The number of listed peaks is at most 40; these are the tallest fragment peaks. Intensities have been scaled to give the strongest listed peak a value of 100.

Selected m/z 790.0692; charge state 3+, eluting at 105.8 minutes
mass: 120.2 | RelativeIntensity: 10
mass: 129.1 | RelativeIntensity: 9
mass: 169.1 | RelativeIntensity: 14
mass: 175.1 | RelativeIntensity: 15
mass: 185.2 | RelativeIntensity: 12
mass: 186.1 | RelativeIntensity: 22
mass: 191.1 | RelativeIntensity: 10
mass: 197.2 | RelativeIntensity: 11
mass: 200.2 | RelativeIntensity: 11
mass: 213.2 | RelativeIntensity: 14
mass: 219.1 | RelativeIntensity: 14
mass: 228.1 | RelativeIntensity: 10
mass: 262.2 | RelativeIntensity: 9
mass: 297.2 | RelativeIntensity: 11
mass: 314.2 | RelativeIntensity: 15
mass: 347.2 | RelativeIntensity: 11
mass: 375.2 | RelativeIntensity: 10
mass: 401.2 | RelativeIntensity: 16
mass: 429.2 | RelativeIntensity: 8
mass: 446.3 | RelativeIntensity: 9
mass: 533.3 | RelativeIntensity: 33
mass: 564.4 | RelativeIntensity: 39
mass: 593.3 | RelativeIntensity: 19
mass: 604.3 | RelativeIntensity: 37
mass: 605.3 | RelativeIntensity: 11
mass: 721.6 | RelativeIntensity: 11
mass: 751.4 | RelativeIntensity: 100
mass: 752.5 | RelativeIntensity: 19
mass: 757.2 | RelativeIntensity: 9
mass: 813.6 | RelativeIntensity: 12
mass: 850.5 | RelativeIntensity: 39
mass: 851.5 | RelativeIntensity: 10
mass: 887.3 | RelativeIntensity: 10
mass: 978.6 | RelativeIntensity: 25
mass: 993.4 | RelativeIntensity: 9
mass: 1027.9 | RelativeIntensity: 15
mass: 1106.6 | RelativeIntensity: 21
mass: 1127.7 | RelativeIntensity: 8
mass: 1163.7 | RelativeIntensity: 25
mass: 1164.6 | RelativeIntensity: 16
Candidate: FAFNLIDDGLVGQQVFAGEATR
Reliability: 0.99
Not ruled out: none in contention
Modifications: none; Calculated mass: 2367.1859 Da; Explained intensity: 61%; Bond coverage: 11 of 21; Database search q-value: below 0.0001; Source protein: 1,4-dihydroxy-2-naphthoyl-CoA synthase (menB, A0QRD3); Taxon: Mycolicibacterium smegmatis; Residues whose order the peaks leave open: F1-A2, F3-L5, I6-G9, L10-V11, G12-Q13, G18-E19, A20-T21
Interpreted peaks:
- 120.2: imm(F)
- 175.1: y1
- 191.1: a2
- 219.1: b2
- 297.2: b5²⁺
- 347.2: y3
- 533.3: y5
- 593.3: b5
- 604.3: y6
- 605.3: y6 iso1
- 751.4: y7
- 752.5: y7 iso1
- 850.5: y8
- 851.5: y8 iso1
- 978.6: y9
- 993.4: b9
- 1106.6: y10 or b10
- 1163.7: y11
- 1164.6: y11 iso1

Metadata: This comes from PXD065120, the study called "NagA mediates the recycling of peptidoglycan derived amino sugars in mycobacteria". The specimen is from Mycolicibacterium smegmatis. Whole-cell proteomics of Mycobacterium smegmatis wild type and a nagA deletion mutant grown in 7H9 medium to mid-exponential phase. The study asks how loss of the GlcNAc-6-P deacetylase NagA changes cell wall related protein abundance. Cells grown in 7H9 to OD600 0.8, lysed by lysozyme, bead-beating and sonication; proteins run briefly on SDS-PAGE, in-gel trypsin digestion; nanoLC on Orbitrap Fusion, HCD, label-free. The sample: material: whole cells; medium: Middlebrook 7H9; time: mid-exponential phase (OD600 0.8); genotype: wild type. For digestion, trypsin was used. The measurements were made on Orbitrap Fusion. Fragment masses are of low resolution, good to about 0.5 m/z.